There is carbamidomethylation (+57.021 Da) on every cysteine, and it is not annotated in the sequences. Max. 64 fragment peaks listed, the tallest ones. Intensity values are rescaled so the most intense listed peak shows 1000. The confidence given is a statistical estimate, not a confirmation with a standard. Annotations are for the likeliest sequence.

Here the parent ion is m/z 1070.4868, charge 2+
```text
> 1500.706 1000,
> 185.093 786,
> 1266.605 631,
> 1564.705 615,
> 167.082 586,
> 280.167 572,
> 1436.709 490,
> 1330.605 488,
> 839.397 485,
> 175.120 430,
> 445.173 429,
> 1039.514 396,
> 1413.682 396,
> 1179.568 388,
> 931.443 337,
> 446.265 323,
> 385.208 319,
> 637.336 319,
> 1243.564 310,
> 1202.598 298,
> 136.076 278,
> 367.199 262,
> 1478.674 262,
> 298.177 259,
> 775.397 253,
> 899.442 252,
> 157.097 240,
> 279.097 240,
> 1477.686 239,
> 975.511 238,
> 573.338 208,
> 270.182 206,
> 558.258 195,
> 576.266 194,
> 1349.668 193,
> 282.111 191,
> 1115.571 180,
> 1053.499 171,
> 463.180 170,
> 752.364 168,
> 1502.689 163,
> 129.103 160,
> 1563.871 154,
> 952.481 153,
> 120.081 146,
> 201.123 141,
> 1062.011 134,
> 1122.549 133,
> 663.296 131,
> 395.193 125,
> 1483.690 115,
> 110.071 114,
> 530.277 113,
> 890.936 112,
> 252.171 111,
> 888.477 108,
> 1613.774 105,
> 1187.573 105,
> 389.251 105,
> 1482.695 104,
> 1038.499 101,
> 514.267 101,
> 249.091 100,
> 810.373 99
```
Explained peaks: 175.12 [y1]; 389.25 [y3]; 637.34 [y5]; 752.36 [y6]; 839.40 [y7]; 952.48 [y8]; 1039.51 [y9]; 1243.56 [y11]; 1330.61 [y12]; 1477.69 [y13]; 1564.71 [y14]; 931.44 [y17++]; 279.10 [b2]; 463.18 [b4]; 576.27 [b5]; 663.30 [b6]; 810.37 [b7]; 573.34 [y5-CH4SO]; 775.40 [y7-CH4SO]; 888.48 [y8-CH4SO]; 975.51 [y9-CH4SO]; 1122.55 [y10-CH4SO]; 1179.57 [y11-CH4SO]; 1266.61 [y12-CH4SO]; 1413.68 [y13-CH4SO]; 1500.71 [y14-CH4SO]; 899.44 [y17-CH4SO++]; 445.17 [b4-H2O]; 558.26 [b5-H2O]; 280.17 [int PSI-H2O]; 298.18 [int PSI]; 385.21 [int PSIS]; 120.08 [F immonium]; 136.08 [Y immonium]
ID: YDPSISFSGM(ox)SLSDTM(ox)TLR [0.99]
PTMs: oxidation on M10 and oxidation on M16 | Elemental formula: C90H142N22O34S2 | Calculated monoisotopic mass: 2138.9500 Da | Cleavages seen: 13 of 18 | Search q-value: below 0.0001 | Protein: Beta/gamma crystallin domain-containing protein 1 (CRYBG1, Q9Y4K1) | Order not shown by the fragments: Y1-D2, P3-S4, G9-M10, T15-M16, T17-L18

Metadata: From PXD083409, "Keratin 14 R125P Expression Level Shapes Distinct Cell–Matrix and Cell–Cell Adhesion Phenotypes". The sample analysed here came from Homo sapiens. Conditions of this sample: material: integrin adhesion complexes from keratinocytes; time: 72 h culture; extract: DTBP-crosslinked integrin adhesion complex isolation, in-gel trypsin digestion. The protease used was trypsin. Acquired on Q Exactive HF.